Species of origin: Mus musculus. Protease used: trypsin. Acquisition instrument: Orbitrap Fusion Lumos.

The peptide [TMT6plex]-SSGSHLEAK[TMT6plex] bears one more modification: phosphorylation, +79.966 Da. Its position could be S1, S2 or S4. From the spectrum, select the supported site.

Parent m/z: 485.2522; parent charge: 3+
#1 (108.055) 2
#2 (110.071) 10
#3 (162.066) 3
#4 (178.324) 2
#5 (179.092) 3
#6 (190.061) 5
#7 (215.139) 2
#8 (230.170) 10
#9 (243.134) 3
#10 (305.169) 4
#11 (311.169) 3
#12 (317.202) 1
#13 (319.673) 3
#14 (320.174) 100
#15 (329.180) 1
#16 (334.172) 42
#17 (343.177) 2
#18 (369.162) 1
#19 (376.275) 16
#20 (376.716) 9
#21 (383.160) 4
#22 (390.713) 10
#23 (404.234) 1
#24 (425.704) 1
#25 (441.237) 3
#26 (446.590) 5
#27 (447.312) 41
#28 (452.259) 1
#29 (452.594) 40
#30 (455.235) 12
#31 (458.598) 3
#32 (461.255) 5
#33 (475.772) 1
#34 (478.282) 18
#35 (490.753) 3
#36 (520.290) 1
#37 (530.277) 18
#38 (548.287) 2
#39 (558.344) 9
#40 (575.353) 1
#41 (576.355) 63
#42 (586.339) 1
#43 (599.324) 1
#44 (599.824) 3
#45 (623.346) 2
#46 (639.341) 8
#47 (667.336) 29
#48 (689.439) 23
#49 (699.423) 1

Looking at b2 at 404.234 and b3 at 461.255, the match is with S4, not with S2. A modification at S4 accounts for b1 at 317.202, b2 at 404.234 and b3 at 461.255, whereas one at S1 does not. Answer: S4 ([TMT6plex]-SSGS[Phospho]HLEAK[TMT6plex]).

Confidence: secure, 99%
Assignments: imm(H) at 110.071; int(LE-CO) at 215.139; tag ion at 230.170; int(LE) at 243.134; b1 at 317.202; b5-H3PO4++ at 334.172; y1 at 376.275; b5++ at 383.160; b6-H3PO4++ at 390.713; b2 at 404.234; y2 at 447.312; precursor-H3PO4+++ at 452.594; b7-H3PO4++ at 455.235; b3 at 461.255; b8-H3PO4++ at 490.753; y8-H3PO4++ at 520.290; b4-H3PO4 at 530.277; y3-H2O at 558.344; y3 at 576.355; b5-H3PO4 at 667.336; y4 at 689.439